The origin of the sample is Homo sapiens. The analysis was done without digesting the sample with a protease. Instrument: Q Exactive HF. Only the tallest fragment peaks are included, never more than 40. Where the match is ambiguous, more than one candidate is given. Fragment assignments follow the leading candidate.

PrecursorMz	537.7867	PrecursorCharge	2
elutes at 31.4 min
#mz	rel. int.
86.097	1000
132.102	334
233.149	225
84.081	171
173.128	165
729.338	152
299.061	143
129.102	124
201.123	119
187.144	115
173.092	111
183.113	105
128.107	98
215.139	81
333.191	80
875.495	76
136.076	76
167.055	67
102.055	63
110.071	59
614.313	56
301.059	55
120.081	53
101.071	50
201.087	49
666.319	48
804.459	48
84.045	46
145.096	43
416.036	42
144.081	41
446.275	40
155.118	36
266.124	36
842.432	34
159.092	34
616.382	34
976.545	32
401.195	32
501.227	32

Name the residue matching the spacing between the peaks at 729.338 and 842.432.
The peaks are 113.094 apart, matching leucine or isoleucine (L/I) with residue mass 113.084.

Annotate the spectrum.
132.102: y1
233.149: y2
501.227: b4
614.313: b5
729.338: b6
842.432: b7
215.139: y2-H2O
84.045: immonium E-H2O
84.081: immonium K-NH3
86.097: immonium L/I
102.055: immonium E

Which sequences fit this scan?
1) KEENIDITL (0.99)

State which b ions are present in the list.
b4, b5, b6 and b7.

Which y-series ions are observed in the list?
y1 and y2.